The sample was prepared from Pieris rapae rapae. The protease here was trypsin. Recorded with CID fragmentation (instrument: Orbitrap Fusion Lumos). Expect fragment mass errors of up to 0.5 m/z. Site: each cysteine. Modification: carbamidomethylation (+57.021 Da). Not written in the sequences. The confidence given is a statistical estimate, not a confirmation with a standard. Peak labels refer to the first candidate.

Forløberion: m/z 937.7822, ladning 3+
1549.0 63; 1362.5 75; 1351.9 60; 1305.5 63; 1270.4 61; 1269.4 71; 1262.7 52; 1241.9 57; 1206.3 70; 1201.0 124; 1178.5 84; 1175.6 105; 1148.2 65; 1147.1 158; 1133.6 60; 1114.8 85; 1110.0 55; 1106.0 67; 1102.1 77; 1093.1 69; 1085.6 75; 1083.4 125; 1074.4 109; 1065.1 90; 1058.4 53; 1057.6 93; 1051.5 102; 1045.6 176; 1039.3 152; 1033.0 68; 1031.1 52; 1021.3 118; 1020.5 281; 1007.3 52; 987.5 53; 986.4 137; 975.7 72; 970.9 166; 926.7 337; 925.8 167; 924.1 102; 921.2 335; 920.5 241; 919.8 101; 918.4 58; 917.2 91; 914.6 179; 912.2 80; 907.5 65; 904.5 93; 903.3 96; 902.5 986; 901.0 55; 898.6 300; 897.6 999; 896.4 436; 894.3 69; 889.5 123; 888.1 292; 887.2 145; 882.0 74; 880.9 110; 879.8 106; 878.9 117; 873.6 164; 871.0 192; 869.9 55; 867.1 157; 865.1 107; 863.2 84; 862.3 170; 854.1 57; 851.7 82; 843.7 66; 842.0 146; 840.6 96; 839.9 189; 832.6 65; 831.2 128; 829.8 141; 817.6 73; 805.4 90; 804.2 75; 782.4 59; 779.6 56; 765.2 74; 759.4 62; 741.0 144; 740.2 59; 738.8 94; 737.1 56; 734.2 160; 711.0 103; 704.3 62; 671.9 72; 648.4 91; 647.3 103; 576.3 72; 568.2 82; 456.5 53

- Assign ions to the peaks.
  576.3 (y6); 647.3 (y7 +A); 734.2 (y8 +S); 862.3 (y9 +Q); 1020.5 (y11 +SA); 1133.6 (y12 +L); 1362.5 (y14 +ND); 738.8 (y15^2+ +L); 867.1 (y17^2+ +EQ); 970.9 (y19^2+ +AH); 1178.5 (y23^2+); 1241.9 (y24^2+ +Q); 782.4 (b14^2+); 839.9 (b15^2+ +D); 896.4 (b16^2+ +L); 1039.3 (b19^2+ +SAQ); 1083.4 (b20^2+ +S); 887.2 (b16-H2O^2+); 863.2 (y9 M+1)

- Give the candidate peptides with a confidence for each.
  QAEQELGDAHEQLNDLSAQSASLSAAK, 0.99